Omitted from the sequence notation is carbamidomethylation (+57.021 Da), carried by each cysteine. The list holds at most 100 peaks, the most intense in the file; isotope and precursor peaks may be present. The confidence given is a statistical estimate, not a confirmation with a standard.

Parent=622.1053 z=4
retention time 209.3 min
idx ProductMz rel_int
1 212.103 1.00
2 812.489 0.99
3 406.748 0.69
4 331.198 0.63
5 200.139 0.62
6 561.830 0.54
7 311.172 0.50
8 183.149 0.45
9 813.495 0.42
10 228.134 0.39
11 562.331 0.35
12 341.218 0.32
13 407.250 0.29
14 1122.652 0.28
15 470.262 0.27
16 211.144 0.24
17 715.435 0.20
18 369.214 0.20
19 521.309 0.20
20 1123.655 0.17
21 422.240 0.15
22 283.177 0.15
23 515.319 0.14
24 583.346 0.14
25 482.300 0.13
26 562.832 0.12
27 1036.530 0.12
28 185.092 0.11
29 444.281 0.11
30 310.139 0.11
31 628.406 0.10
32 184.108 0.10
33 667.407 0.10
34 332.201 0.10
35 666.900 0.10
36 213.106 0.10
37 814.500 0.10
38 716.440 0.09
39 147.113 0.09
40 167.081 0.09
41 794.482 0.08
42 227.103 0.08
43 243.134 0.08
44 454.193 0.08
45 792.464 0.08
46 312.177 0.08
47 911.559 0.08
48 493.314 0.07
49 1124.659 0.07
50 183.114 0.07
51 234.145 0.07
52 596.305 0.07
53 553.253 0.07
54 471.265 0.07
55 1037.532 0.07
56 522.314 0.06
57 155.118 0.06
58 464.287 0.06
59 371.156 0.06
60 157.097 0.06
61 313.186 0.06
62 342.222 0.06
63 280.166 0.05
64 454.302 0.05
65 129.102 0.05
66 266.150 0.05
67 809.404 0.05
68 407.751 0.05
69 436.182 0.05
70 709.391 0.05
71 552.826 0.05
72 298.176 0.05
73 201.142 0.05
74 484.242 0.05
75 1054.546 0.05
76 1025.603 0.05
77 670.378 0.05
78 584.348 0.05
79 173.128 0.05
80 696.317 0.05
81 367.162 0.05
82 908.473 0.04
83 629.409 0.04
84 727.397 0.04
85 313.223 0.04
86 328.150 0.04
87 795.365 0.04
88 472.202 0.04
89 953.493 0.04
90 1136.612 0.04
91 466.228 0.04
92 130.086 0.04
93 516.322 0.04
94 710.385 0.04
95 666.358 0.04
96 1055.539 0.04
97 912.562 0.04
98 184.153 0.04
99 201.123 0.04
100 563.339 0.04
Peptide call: NLLEISGPETVPLPNVPSIALPSK
Assignment confidence: 99%
Competing matches: none
Modifications: none | Chemical formula: C113H189N27O35 | Precursor mass error: +3.3 ppm | Intensity explained: 91% | Cleavages seen: 20 of 23 | From protein: Charged multivesicular body protein 4b (CHMP4B, Q9H444) | Taxon: Homo sapiens
Annotation:
129.102 → y1-H2O
130.086 → y1-NH3
147.113 → y1
157.097 → y3-H2O(2+)
167.081 → int. PS-H2O
173.128 → int. IS-CO
183.114 → int. IS-H2O
183.149 → int. PL-CO
184.108 → int. PN-CO
184.153 → int. PL-CO isotope
185.092 → int. PS
200.139 → a2
201.123 → int. IS
201.142 → a2 isotope
211.144 → int. PL
212.103 → int. PN
213.106 → int. PN isotope
227.103 → int. PE
228.134 → b2
234.145 → y2
243.134 → int. LE
280.166 → int. TVP-H2O
298.176 → int. TVP
310.139 → int. PET-H2O
311.172 → int. PNV
312.177 → int. PNV isotope
313.186 → y3-H2O
313.223 → a3
328.150 → int. PET
331.198 → y3
332.201 → y3 isotope
341.218 → b3
342.222 → b3 isotope
369.214 → int. PSIA
371.156 → int. SGPE
406.748 → y8(2+)
407.250 → y8(2+) isotope
407.751 → y8(2+) 2nd isotope
422.240 → int. PLPN
444.281 → y4
470.262 → b4
471.265 → b4 isotope
482.300 → int. PSIAL
515.319 → y5
516.322 → y5 isotope
521.309 → int. PLPNV
522.314 → int. PLPNV isotope
552.826 → y11-H2O(2+)
561.830 → y11(2+)
562.331 → y11(2+) isotope
562.832 → y11(2+) 2nd isotope
563.339 → y11(2+) 3rd isotope
583.346 → b5
584.348 → b5 isotope
628.406 → y6
629.409 → y6 isotope
666.900 → y13(2+)
667.407 → y13(2+) isotope
670.378 → b6
709.391 → b7-H2O
715.435 → y7
716.440 → y7 isotope
727.397 → b7
794.482 → y8-H2O
812.489 → y8
813.495 → y8 isotope
814.500 → y8 2nd isotope
911.559 → y9
912.562 → y9 isotope
953.493 → b9
1025.603 → y10
1036.530 → b10-H2O
1037.532 → b10-H2O isotope
1054.546 → b10
1122.652 → y11
1123.655 → y11 isotope
1124.659 → y11 2nd isotope

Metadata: Sample origin: Homo sapiens. Sample details: material: colorectal tissue, microdissected cells (FFPE); clinical group: adenoma. Proteins were proteolysed with trypsin. Fragmentation technique: HCD.